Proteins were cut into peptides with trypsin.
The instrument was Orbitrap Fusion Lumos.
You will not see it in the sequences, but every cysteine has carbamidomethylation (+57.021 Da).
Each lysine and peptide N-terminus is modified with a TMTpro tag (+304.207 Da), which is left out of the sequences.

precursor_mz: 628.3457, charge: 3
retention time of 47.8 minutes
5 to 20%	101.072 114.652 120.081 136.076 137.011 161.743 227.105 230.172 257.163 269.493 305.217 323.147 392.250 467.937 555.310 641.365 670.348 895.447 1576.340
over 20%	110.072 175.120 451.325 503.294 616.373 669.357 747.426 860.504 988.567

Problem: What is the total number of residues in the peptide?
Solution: Its length is 14 residues.

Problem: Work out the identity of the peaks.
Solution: y1 (175.120), y5 (503.294), y6 (616.373), y7 (747.426), y8 (860.504), y9 (988.567), b1 (392.250), b2 (555.310), b3 (669.357), b5 (895.447), y2-NH3 (257.163), a3 (641.365), PE internal (227.105), imm Q (101.072), imm Y (136.076), tag ion (305.217)

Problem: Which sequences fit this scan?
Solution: SYNPEQIMLSAAVR 90%

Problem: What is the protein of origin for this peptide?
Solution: Glycerophosphodiester phosphodiesterase domain-containing protein 5 (Gdpd5, Q640M6), residues 527 to 540.

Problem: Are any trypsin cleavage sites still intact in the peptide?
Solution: None were missed.

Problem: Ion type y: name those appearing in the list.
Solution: y1, y5, y6, y7, y8 and y9.